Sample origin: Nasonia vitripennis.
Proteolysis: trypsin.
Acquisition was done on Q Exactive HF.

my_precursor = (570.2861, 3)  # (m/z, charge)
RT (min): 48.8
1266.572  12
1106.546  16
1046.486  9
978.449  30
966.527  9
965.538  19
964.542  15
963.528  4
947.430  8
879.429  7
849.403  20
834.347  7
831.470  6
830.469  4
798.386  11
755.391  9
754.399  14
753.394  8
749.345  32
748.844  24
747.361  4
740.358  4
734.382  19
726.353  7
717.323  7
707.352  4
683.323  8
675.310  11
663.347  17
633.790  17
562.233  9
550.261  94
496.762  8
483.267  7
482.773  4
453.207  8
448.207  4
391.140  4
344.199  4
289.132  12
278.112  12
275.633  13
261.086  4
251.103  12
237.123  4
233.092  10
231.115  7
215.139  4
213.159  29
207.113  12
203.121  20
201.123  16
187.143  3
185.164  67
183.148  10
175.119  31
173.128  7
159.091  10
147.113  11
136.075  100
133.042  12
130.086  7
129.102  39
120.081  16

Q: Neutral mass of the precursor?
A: By the relation M = (m/z − 1.00728) × 3, M is 1707.836 Da.

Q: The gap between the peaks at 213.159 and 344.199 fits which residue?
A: Between the peaks lies a gap of 131.040, matching methionine (M), for which the residue mass is 131.040.

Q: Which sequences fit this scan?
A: IVMVC(+57.02)KEDALPYDR - firm, 99%

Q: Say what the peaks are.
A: y1 at 175.119, y3 at 453.207, y4 at 550.261, y4^2 at 275.633, y5 at 663.347, y6 at 734.382, y7 at 849.403, y8 at 978.449, y9 at 1106.546, y10 at 1266.572, y10^2 at 633.790, y11^2 at 683.323, y12^2 at 748.844, y13^2 at 798.386, b2 at 213.159, b3 at 344.199, b9 at 1046.486, a2 at 185.164, internal VM-CO at 203.121, internal VM at 231.115, internal C(+57.02)K at 289.132, Imm-C(cam) at 133.042, Imm-Y at 136.075, y12^2 M+1 at 749.345

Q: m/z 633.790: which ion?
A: m/z 633.790 = y10^2; the last 10 residues (CKEDALPYDR), charge 2+.

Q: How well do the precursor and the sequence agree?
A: Expected m/z 570.2847; deviation +2.4 ppm.

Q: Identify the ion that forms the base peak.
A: m/z 136.075 corresponds to Imm-Y, i.e. the immonium ion of tyrosine.

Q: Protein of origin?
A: Rieske domain-containing protein (A0A7M7H9V1), residues 158 to 171.